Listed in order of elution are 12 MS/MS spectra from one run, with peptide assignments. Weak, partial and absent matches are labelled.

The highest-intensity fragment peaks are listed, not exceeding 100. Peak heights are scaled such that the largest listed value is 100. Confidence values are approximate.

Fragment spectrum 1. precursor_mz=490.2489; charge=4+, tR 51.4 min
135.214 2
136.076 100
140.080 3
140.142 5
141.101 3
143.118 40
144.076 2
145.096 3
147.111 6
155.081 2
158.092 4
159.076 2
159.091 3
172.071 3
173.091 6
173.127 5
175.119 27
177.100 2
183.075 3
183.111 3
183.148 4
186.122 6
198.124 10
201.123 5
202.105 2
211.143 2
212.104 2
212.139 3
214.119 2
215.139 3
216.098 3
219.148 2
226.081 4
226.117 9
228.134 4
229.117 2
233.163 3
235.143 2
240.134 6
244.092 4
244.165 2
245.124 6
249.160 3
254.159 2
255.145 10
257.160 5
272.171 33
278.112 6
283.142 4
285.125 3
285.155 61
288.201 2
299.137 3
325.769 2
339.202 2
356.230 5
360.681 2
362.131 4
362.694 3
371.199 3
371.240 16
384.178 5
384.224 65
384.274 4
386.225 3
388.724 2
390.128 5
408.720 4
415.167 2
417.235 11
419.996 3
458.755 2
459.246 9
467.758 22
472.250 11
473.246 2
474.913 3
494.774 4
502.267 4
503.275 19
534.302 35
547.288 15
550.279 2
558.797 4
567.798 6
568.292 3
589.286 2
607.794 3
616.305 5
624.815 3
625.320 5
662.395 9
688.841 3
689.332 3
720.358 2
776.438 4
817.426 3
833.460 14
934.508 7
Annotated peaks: y1+ (175.119) | y2+ (272.171) | y3+ (371.240) | y3++ (186.122) | y4+ (534.302) | y5+ (662.395) | y6+ (776.438) | y6++ (388.724) | y7+ (833.460) | y7++ (417.235) | y8+ (934.508) | y8++ (467.758) | y9++ (503.275) | y10++ (567.798) | y11++ (624.815) | b2+ (285.155) | b3+ (384.224) | b4+ (547.288) | y1-NH3+ (158.092) | y2-H2O+ (254.159) | y2-NH3+ (255.145) | y7-NH3++ (408.720) | y8-H2O++ (458.755) | y8-NH3++ (459.246) | y10-H2O++ (558.797) | y11-NH3++ (616.305) | a1+ (143.118) | a2+ (257.160) | a3+ (356.230) | internal-GN-CO (144.076) | internal-AT-CO (145.096) | internal-AT-H2O (155.081) | internal-TG (159.076) | internal-GN (172.071) | internal-AT (173.091) | internal-NV (214.119) | internal-NE-CO (216.098) | internal-NE-H2O (226.081) | internal-NE (244.092) | internal-YN (278.112) | imm(Y) (136.076) | y11++ 13C (625.320)
Matches: {"[+57.0215]-INVYYNEATGNKYVPR": "75%"}

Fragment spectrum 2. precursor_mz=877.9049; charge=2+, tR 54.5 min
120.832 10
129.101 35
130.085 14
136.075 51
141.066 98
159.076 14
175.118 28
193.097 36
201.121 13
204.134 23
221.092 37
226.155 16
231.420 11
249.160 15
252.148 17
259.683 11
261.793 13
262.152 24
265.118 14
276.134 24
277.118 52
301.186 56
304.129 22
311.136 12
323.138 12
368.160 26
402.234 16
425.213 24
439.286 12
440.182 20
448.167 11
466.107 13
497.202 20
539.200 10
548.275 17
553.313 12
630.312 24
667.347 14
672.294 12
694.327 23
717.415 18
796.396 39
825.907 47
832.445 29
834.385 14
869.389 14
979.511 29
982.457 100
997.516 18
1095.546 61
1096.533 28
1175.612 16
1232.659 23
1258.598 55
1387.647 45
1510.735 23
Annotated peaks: y1+ (175.118) | y2+ (262.152) | y3+ (425.213) | y4+ (553.313) | y5+ (667.347) | y6+ (796.396) | y7+ (982.457) | y8+ (1095.546) | y8++ (548.275) | y9+ (1258.598) | y10+ (1387.647) | y10++ (694.327) | b2+ (221.092) | b3+ (368.160) | b4+ (497.202) | a2+ (193.097) | prec-NH3++ (869.389) | internal-FE (277.118) | internal-YF (311.136) | internal-YFE (440.182) | imm(Y) (136.075)
Matches: {"GYFEYIE[+57.0215]ENKYSR": "75%"}

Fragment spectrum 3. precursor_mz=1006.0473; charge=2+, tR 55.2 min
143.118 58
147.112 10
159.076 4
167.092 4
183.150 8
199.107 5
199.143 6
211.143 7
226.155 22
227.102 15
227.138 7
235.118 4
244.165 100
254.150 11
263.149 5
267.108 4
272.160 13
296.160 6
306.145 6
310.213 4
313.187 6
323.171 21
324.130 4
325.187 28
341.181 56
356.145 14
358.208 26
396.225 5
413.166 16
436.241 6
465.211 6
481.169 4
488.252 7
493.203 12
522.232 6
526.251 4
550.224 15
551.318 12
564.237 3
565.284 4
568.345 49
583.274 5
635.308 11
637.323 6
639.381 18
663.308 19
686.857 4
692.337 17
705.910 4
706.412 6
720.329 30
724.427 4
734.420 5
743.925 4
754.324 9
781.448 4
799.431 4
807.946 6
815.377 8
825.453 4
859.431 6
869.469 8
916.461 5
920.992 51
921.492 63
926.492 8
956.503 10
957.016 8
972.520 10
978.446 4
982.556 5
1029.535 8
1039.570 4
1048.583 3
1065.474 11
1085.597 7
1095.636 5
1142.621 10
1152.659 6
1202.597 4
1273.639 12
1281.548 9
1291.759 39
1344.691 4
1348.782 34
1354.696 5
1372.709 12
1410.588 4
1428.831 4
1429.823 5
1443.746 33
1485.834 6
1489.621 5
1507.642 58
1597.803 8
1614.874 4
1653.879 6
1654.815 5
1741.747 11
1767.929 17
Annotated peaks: nothing assigned
Matches: no confident match

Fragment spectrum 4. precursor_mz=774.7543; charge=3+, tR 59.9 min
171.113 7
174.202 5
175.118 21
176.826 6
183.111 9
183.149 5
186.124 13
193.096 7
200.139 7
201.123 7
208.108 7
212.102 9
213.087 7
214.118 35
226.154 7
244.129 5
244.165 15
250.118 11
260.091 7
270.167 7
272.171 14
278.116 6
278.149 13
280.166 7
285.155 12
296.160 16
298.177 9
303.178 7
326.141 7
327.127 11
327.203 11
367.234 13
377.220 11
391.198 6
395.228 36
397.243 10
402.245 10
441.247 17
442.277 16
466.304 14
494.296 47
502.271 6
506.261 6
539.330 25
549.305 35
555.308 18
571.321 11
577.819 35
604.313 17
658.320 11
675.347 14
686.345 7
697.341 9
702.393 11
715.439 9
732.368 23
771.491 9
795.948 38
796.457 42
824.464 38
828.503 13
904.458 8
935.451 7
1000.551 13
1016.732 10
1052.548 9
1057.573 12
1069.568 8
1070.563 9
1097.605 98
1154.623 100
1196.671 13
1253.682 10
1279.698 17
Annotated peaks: y1+ (175.118) | y2+ (303.178) | y3+ (402.245) | y6+ (828.503) | y8+ (1000.551) | y9+ (1057.573) | y10+ (1154.623) | y10++ (577.819) | y11+ (1253.682) | y15++ (824.464) | b6+ (675.347) | b10+ (1069.568) | b6-NH3+ (658.320) | b10-NH3+ (1052.548) | internal-PGG (212.102) | internal-PPT-H2O (278.149) | internal-PTV-H2O (280.166) | internal-GIN (285.155) | internal-PPT (296.160) | internal-PTV (298.177) | internal-INY (391.198) | internal-PPTV (395.228) | internal-PTVV (397.243) | internal-PPTVV (494.296) | b10+ 13C (1070.563)
Matches: {"VGINYQPPTVVPGGDLAK[+114.0317]VQR": "40%"}

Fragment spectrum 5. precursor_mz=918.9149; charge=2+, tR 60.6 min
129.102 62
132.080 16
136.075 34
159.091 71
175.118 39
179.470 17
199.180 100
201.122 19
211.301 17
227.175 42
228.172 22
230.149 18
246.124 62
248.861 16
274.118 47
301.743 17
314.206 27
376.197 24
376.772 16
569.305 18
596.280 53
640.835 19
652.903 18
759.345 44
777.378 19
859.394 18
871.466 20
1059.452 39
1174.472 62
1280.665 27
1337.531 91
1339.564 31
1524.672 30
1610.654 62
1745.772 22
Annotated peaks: y1+ (175.118) | y3+ (376.197) | y5+ (596.280) | y6+ (759.345) | y8+ (1059.452) | y9+ (1174.472) | y10+ (1337.531) | y12+ (1610.654) | b2+ (227.175) | b3+ (314.206) | a2+ (199.180) | internal-IS (201.122) | internal-SW-CO (246.124) | internal-SW (274.118) | imm(Y) (136.075) | imm(W) (159.091)
Matches: {"LISWYDNE[+57.0215]YGYSNR": "75%"}

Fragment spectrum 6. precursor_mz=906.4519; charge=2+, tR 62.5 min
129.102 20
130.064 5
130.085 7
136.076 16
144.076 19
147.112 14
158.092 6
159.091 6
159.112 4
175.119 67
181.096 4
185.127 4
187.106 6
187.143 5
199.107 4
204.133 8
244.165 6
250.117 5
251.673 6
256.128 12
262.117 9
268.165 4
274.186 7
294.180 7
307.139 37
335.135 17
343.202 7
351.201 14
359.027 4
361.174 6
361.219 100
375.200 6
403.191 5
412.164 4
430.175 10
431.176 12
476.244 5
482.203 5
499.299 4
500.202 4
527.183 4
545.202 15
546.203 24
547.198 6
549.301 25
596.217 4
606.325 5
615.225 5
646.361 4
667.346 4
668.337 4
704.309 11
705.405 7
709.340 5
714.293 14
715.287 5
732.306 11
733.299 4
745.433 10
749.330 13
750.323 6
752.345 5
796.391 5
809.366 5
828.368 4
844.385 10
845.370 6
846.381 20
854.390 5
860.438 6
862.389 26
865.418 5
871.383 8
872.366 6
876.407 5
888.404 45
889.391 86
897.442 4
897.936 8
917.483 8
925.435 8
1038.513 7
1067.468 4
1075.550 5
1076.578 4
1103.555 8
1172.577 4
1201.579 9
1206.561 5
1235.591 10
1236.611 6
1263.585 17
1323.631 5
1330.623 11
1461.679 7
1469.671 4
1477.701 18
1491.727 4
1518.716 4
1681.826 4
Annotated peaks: y1+ (147.112) | y2+ (294.180) | y3+ (351.201) | y5+ (549.301) | y6+ (709.340) | y8+ (1067.468) | b4+ (499.299) | b5+ (646.361) | b6+ (745.433) | b7+ (917.483) | b8+ (1103.555) | b9+ (1263.585) | b11+ (1461.679) | b12+ (1518.716) | y1-H2O+ (129.102) | y1-NH3+ (130.085) | a9+ (1235.591) | prec-H2O++ (897.442) | prec-NH3++ (897.936) | imm(W) (159.091)
Matches: {"RTIQFVD[+57.0215]WC[+57.0215]PTGFK": "40%"}

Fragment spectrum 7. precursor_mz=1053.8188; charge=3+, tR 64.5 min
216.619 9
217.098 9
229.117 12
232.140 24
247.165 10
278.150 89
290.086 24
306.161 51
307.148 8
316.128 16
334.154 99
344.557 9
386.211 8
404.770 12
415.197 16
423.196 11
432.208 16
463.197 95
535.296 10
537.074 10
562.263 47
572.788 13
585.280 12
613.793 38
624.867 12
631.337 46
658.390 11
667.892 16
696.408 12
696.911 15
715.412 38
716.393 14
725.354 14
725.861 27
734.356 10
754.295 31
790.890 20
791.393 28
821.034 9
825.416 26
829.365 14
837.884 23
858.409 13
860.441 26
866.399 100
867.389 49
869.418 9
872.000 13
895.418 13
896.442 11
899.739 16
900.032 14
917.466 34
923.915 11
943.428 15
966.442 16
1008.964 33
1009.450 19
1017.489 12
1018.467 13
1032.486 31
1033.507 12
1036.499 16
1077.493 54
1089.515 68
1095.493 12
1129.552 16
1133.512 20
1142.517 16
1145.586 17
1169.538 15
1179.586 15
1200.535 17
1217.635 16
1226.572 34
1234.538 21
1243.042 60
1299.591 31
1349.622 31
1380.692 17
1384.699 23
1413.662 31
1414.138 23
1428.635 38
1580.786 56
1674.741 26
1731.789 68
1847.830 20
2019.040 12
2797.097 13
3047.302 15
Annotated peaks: y5+ (715.412) | y7+ (917.466) | y8+ (1032.486) | y9+ (1089.515) | y10+ (1226.572) | y10++ (613.793) | y15+ (1731.789) | y15++ (866.399) | y16++ (923.915) | y18++ (1008.964) | y19++ (1077.493) | y22++ (1243.042) | y23++ (1299.591) | b2+ (334.154) | b3+ (463.197) | b4+ (562.263) | b10+ (1200.535) | b12+ (1428.635) | y20-NH3++ (1133.512) | y22-NH3++ (1234.538) | a2+ (306.161) | internal-EV (229.117) | internal-WE (316.128) | internal-WEV (415.197) | internal-HGID (423.196)
Matches: {"FWEVISDEHGIDPTGSYHGDSDLQLE[+57.0215]R": "35%", "FWEVISDEHGIDPTGSYHGDSD[+57.0215]LQLER": "10%", "FWEVISDEHGIDPTGSYHGD[+57.0215]SDLQLER": "5%"}
Too few site-determining ions to place the modification firmly.

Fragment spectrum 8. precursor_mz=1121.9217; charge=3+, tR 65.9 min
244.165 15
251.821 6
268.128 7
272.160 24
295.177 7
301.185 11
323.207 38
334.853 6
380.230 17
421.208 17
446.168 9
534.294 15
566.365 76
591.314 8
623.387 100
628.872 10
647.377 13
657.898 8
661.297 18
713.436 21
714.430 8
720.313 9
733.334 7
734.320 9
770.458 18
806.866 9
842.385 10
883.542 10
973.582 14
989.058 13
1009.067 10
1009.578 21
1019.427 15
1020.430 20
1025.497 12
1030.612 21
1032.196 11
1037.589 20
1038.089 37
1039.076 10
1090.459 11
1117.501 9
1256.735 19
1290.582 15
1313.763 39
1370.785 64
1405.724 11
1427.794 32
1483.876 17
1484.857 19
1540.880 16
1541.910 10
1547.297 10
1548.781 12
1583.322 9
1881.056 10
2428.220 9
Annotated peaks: y2+ (244.165) | y5+ (566.365) | y6+ (713.436) | y8+ (973.582) | y11+ (1256.735) | y11++ (628.872) | y12+ (1313.763) | y13+ (1370.785) | y14+ (1483.876) | y18++ (989.058) | y19++ (1037.589) | b3+ (272.160) | b12+ (1290.582) | b14-NH3++ (734.320) | internal-PPK (323.207) | internal-PSTC[+57.0215] (446.168) | internal-PPPE[+57.0215]L (591.314) | internal-PSTC[+57.0215]SK (661.297) | y19++ 13C (1038.089)
Matches: {"TVAPSTC[+57.0215]SKPTC[+57.0215]PPPE[+57.0215]LLGGPSVFIFPPKPK": "30%", "TVAPSTC[+57.0215]SKPTC[+57.0215]PPPELLGGPSVFIFPPK[+57.0215]PK": "5%"}
Too few site-determining ions to place the modification firmly.

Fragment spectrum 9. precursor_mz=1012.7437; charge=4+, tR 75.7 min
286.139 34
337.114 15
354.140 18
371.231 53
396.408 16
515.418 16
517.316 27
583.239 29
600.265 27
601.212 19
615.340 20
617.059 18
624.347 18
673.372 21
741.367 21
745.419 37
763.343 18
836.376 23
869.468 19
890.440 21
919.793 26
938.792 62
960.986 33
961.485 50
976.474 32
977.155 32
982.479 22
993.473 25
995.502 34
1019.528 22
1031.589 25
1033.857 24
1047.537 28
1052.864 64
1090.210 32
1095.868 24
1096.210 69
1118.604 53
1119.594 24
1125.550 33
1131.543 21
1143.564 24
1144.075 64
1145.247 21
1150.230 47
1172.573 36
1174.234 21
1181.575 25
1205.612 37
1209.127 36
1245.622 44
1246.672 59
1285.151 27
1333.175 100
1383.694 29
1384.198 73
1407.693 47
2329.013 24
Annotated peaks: y4+ (517.316) | y6+ (745.419) | y9+ (1031.589) | y10+ (1118.604) | y11+ (1246.672) | y12++ (673.372) | y18++ (960.986) | y21++ (1143.564) | y25++ (1407.693) | y25+++ (938.792) | y28+++ (1052.864) | y29+++ (1095.868) | y30+++ (1150.230) | b5+ (600.265) | b5-NH3+ (583.239) | y18++ 13C (961.485) | y29+++ 13C (1096.210)
Matches: {"DIENQYETQITQIE[+57.0215]HEVSSSGQEVQSSAKEVTQLR": "20%", "DIENQYETQITQIEH[+57.0215]EVSSSGQEVQSSAKEVTQLR": "5%", "DIENQYETQITQIEHE[+57.0215]VSSSGQEVQSSAKEVTQLR": "5%"}
Too few site-determining ions to place the modification firmly.

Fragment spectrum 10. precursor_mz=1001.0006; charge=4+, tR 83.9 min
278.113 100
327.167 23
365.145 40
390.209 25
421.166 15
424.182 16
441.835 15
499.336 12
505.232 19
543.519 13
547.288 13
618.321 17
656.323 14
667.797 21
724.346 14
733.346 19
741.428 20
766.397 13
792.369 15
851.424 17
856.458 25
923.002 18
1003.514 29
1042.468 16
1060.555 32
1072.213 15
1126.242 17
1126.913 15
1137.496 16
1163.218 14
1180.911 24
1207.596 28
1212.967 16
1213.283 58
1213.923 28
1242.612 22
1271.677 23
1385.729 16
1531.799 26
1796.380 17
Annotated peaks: y3+ (390.209) | y4+ (505.232) | y5+ (618.321) | y6+ (733.346) | y9+ (1060.555) | y22++ (1271.677) | y24++ (1385.729) | y29+++ (1126.242) | b2+ (278.113) | b3+ (365.145) | b32+++ (1242.612)
Matches: {"NYSPYYNTIDDLKDQIVD[+57.0215]LTVGNNKTLLDIDNTR": "10%", "NYSPYYNTIDDLKD[+57.0215]QIVDLTVGNNKTLLDIDNTR": "10%", "NYSPYYNTIDDLKDQIVDLTVGNNK[+57.0215]TLLDIDNTR": "5%", "NYSPYYNTIDDLK[+57.0215]DQIVDLTVGNNKTLLDIDNTR": "5%"}
Too few site-determining ions to place the modification firmly.

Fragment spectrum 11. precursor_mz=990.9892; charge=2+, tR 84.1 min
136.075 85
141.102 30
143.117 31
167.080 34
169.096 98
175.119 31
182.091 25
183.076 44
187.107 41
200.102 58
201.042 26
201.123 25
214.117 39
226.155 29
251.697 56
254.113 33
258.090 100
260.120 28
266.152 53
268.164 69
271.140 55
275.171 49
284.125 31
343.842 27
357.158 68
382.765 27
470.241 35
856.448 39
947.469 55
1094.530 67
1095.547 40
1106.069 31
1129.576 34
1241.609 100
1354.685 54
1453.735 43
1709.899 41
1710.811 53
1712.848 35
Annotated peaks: y8+ (947.469) | y9+ (1094.530) | y10+ (1241.609) | y11+ (1354.685) | y12+ (1453.735) | y14+ (1710.811) | b2+ (200.102) | b3+ (271.140) | y2-NH3+ (201.123) | b2-H2O+ (182.091) | b2-NH3+ (183.076) | b3-NH3+ (254.113) | internal-PC[+57.0215]V (357.158) | internal-PC[+57.0215]VL (470.241)
Matches: {"QAAPC[+57.0215]VLFFDE[+57.0215]LDSIAK": "15%", "QAAPC[+57.0215]VLFFD[+57.0215]ELDSIAK": "10%", "QAAPC[+57.0215]VLFFDELD[+57.0215]SIAK": "10%", "QAAPC[+57.0215]VLFFDELDSIAK[+57.0215]": "5%"}
Too few site-determining ions to place the modification firmly.

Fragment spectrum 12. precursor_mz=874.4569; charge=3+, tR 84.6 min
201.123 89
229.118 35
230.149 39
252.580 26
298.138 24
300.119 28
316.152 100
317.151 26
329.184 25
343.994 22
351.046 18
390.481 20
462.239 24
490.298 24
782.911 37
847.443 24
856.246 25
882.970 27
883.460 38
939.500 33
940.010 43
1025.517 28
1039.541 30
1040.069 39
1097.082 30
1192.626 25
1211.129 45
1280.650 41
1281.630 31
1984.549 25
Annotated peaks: y4+ (490.298) | y11+ (1280.650) | y14++ (847.443) | y15++ (882.970) | y16++ (939.500) | y19++ (1097.082) | y21++ (1211.129) | b2+ (201.123) | b3+ (316.152) | b3-H2O+ (298.138) | internal-LD (229.118) | y16++ 13C (940.010)
Matches: {"SLDLDSIIAE[+57.0215]VKAQYEDIAQKSK": "20%", "SLDLDSIIAEVK[+57.0215]AQYEDIAQKSK": "15%"}
Too few site-determining ions to place the modification firmly.

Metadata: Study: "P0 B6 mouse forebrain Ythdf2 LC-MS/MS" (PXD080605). The sample was prepared from Mus musculus. Sample conditions: strain: C57BL/6; material: forebrain; time: postnatal day 0; genotype: wild type; treatment: Ythdf2 antibody pull-down; extract: co-immunoprecipitation, in-gel digest. Protease for the digest: trypsin. Instrument = Q Exactive Plus; fragmentation = HCD.